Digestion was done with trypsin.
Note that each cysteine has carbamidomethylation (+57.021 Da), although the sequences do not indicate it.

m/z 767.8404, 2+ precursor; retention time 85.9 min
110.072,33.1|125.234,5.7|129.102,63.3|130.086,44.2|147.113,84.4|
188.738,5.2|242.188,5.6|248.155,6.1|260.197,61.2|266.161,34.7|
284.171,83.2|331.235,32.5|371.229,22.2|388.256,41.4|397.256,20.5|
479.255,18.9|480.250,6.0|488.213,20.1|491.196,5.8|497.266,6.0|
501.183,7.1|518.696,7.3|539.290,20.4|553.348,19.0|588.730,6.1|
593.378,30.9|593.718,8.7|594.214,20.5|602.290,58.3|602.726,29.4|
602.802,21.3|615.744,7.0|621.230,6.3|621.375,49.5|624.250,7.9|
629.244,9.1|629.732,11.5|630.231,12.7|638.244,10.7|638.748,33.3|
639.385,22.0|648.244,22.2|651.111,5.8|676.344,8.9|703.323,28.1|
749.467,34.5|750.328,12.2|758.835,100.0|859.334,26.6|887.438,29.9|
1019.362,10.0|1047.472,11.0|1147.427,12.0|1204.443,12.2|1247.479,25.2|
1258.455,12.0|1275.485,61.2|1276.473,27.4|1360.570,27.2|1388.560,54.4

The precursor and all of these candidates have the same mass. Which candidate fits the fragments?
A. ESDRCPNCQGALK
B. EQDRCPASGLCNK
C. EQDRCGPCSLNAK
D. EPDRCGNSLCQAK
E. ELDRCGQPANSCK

A fits best. Totals of matched b and y ions: 19 for A, 3 for B, 3 for C, 3 for D and 3 for E.

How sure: confident, 99%
Peak annotations:
ion	m/z
y1	147.113
y2	260.197
y3	331.235
y4	388.256
y6	676.344
y8	887.438
y9	1047.472
y10++	602.290
y12++	703.323
b4	488.213
b5	648.244
b7	859.334
b8	1019.362
b9	1147.427
b10	1204.443
b10++	602.726
b11	1275.485
b11++	638.244
b12	1388.560
y1-H2O	129.102
y1-NH3	130.086
y2-H2O	242.188
y4-NH3	371.229
b5-H2O	630.231
b8-H2O++	501.183
b10-H2O++	593.718
b10-NH3++	594.214
b11-NH3	1258.455
b11-H2O++	629.244
b11-NH3++	629.732
a12	1360.570
parent-H2O++	758.835